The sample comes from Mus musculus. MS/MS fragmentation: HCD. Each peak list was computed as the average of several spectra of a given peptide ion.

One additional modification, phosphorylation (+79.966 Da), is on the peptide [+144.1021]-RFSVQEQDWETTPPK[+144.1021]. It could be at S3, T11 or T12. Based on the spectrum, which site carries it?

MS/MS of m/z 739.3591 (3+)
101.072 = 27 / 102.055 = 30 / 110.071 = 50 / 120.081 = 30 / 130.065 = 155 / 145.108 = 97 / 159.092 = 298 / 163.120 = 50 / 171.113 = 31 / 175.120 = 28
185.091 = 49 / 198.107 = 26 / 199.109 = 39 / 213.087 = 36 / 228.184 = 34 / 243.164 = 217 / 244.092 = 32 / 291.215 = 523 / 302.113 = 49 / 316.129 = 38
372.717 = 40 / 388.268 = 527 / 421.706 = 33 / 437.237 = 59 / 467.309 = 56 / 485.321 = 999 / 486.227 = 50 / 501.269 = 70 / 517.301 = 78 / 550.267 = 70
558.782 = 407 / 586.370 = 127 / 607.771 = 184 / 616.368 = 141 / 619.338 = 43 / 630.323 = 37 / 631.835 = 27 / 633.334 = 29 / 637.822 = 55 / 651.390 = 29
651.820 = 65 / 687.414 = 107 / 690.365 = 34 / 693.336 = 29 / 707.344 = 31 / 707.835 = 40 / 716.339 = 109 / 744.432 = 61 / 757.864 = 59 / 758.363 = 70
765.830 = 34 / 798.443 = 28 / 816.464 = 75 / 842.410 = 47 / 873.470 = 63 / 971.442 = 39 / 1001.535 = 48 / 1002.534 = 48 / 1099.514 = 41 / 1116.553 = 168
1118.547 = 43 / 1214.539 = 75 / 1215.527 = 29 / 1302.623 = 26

S3 is the site: [+144.1021]-RFS[+79.9663]VQEQDWETTPPK[+144.1021]. Judged by b8++ at 607.771, y5 at 687.414 and b8 at 1214.539, the fit is to S3 and not to T11. Localization to S3 is in line with y4 at 586.370, b8++ at 607.771 and y5 at 687.414; localization to T12 is not.

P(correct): 0.99
Peak identities:
ion	m/z
Imm-Q	101.072
Imm-E	102.055
Imm-F	120.081
intact tag	145.108
Imm-W	159.092
internal TP-CO	171.113
internal TP	199.109
y3++	243.164
internal QD	244.092
y1	291.215
internal DW	302.113
internal WE	316.129
b5-H3PO4++	372.717
y2	388.268
b5++	421.706
b6-H3PO4++	437.237
y3-H2O	467.309
y3	485.321
b6++	486.227
b7-H3PO4++	501.269
b3-H3PO4	517.301
b8-H3PO4++	558.782
y4	586.370
b8++	607.771
b4-H3PO4	616.368
b9-H3PO4++	651.820
y5	687.414
b10-H3PO4++	716.339
b5-H3PO4	744.432
y6-H2O	798.443
y6	816.464
b5	842.410
b6-H3PO4	873.470
b6	971.442
b7-H3PO4	1001.535
y7	1002.534
b7	1099.514
b8-H3PO4	1116.553
b8	1214.539
b8 13C	1215.527
b9-H3PO4	1302.623